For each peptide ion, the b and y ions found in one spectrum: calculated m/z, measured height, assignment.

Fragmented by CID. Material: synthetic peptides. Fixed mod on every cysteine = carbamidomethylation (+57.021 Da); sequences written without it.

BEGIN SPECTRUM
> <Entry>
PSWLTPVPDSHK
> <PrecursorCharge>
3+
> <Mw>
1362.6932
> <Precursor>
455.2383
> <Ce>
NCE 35
mass & rel_int & Ion \\
185.092 & 2 & b2+ \\
292.145 & 42 & y5++ \\
341.680 & 26 & y6++ \\
371.204 & 4 & y3+ \\
390.206 & 19 & y7++ \\
440.730 & 12 & y8++ \\
484.255 & 5 & b4+ \\
486.231 & 2 & y4+ \\
583.283 & 100 & y5+ \\
585.303 & 23 & b5+ \\
590.311 & 10 & y10++ \\
609.301 & 2 & b11++ \\
633.828 & 14 & y11++ \\
682.356 & 13 & b6+ \\
779.405 & 9 & y7+ \\
781.424 & 14 & b7+ \\
END SPECTRUM

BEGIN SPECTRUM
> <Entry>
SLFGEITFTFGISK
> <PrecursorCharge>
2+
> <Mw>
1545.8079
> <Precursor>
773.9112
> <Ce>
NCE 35
mass & rel_int & Ion \\
234.145 & 12 & y2+ \\
347.229 & 14 & y3+ \\
348.192 & 12 & b3+ \\
400.221 & 3 & y7++ \\
404.250 & 25 & y4+ \\
405.213 & 8 & b4+ \\
507.287 & 3 & y9++ \\
534.256 & 20 & b5+ \\
551.319 & 41 & y5+ \\
571.808 & 5 & y10++ \\
600.319 & 10 & y11++ \\
647.340 & 29 & b6+ \\
652.366 & 47 & y6+ \\
673.853 & 73 & y12++ \\
730.395 & 46 & y13++ \\
748.388 & 42 & b7+ \\
799.435 & 58 & y7+ \\
895.456 & 15 & b8+ \\
900.483 & 100 & y8+ \\
996.504 & 12 & b9+ \\
1013.567 & 41 & y9+ \\
1142.609 & 7 & y10+ \\
1143.572 & 15 & b10+ \\
1199.631 & 17 & y11+ \\
1200.594 & 27 & b11+ \\
1313.678 & 27 & b12+ \\
1346.699 & 10 & y12+ \\
1400.710 & 8 & b13+ \\
END SPECTRUM

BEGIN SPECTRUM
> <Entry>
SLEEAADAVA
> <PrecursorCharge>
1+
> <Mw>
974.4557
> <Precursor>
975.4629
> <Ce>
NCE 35
mass & rel_int & Ion \\
601.283 & 1 & b6+ \\
716.310 & 5 & b7+ \\
775.347 & 1 & y8+ \\
787.347 & 23 & b8+ \\
886.415 & 100 & b9+ \\
END SPECTRUM

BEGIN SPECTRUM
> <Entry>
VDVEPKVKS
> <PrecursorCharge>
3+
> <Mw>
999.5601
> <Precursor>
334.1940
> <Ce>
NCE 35
mass & rel_int & Ion \\
106.050 & 1 & y1+ \\
215.103 & 13 & b2+ \\
279.684 & 34 & y5++ \\
314.171 & 2 & b3+ \\
344.205 & 3 & y6++ \\
393.740 & 54 & y7++ \\
443.214 & 8 & b4+ \\
448.266 & 7 & b8++ \\
451.253 & 100 & y8++ \\
558.361 & 6 & y5+ \\
END SPECTRUM